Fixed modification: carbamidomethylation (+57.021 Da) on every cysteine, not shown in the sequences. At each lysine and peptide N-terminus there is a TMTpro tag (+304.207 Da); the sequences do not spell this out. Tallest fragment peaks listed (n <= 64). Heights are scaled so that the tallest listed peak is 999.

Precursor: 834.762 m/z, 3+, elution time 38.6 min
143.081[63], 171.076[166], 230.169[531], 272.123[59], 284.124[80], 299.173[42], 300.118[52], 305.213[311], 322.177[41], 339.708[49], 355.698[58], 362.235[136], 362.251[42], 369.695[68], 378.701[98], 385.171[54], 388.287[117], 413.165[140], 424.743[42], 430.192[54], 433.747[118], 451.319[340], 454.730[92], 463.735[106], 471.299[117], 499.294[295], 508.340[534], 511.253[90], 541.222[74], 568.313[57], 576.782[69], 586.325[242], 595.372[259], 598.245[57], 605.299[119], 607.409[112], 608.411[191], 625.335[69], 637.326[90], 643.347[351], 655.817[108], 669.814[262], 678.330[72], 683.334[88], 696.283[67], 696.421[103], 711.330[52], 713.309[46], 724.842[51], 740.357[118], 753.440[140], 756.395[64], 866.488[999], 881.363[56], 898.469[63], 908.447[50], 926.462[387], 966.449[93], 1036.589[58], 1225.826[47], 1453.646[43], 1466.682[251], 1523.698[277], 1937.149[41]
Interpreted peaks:
451.319	y1 +K
508.340	y2 +G
595.372	y3 +S
696.421	y4 +T
753.440	y5 +G
866.488	y6 +P[Oxidation]
433.747	y6(2+)
1036.589	y8 +GL
362.235	b1 +G
499.294	b2 +H
586.325	b3 +S
643.347	b4 +G
322.177	b4(2+)
756.395	b5 +P[Oxidation]
378.701	b5(2+)
926.462	b7 +P[Oxidation]G
463.735	b7(2+)
576.782	b9(2+) +P[Oxidation]P[Oxidation]
669.814	b11(2+) +GE
1466.682	b12 +Q
1523.698	b13 +G
339.708	y4-H2O(2+)
424.743	y6-H2O(2+)
568.313	b3-H2O
625.335	b4-H2O
369.695	b5-H2O(2+)
908.447	b7-H2O
454.730	b7-H2O(2+)
511.253	b8-H2O(2+)
724.842	b12-H2O(2+)
471.299	a2
898.469	a7
143.081	int. GP[Oxidation]-CO
171.076	int. GP[Oxidation]
272.123	int. P[Oxidation]GT
284.124	int. GP[Oxidation]P[Oxidation]
300.118	int. P[Oxidation]GE
413.165	int. P[Oxidation]P[Oxidation]GE
541.222	int. P[Oxidation]P[Oxidation]GEQ
598.245	int. P[Oxidation]P[Oxidation]GEQG
305.213	cleaved tag
Best match: GHSGP[Oxidation]P[Oxidation]GP[Oxidation]P[Oxidation]GEQGLP[Oxidation]GTSGK, moderate, 75%

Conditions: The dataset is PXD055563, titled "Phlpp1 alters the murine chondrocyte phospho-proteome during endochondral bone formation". The sample was prepared from Mus musculus. Sample conditions: material: chondrocytes; extract: total protein (unenriched); fraction: 11. Protease for the digest: trypsin. Data were collected on Orbitrap Fusion Lumos.